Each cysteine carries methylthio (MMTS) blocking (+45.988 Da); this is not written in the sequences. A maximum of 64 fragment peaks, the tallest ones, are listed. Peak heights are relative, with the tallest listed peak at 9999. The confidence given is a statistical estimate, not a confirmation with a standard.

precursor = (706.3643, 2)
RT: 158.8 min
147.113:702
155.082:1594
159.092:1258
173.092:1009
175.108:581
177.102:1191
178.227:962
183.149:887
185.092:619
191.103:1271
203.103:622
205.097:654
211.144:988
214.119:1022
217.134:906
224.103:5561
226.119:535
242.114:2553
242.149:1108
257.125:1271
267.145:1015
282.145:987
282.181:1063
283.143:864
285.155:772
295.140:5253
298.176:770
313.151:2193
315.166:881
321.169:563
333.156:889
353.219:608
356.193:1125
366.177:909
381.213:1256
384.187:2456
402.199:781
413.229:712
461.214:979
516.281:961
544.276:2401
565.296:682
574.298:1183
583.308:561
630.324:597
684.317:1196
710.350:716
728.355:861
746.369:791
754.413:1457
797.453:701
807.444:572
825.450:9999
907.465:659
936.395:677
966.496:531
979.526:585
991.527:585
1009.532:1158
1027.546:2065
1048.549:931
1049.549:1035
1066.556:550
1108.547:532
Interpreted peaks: y2 +AT 191.103, b2 +GF 205.097, b3 +Q 333.156, b4 +Q 461.214, b5 +I 574.298, b8 +SFV 907.465, b10 +NS 1108.547, y2-H2O 173.092, a2 177.102
Interpretation: GFQQISFVNSIAT
ID confidence: strong
PTMs: none | Formula: C64H98N16O20 | Mass error: -0.2 ppm | Cleavages seen: 7 of 12 | Measured neutral mass: 1410.714 Da | Peptide ends: one end was not made by the enzyme

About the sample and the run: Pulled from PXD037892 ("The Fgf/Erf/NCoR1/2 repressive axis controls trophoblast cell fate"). The sample is from Mus musculus. Experimental condition: strain: TSGFP trophoblast stem cell line; material: trophoblast stem cells; genotype: Tbl1x-3xFlag overexpression; treatment: PD0325901; dose: 3 µM; extract: anti-FLAG co-immunoprecipitation of nuclear extract, on-bead digest; method: Orbitrap Fusion Lumos. The peptides come from proteins digested with trypsin. Ions fragmented via HCD.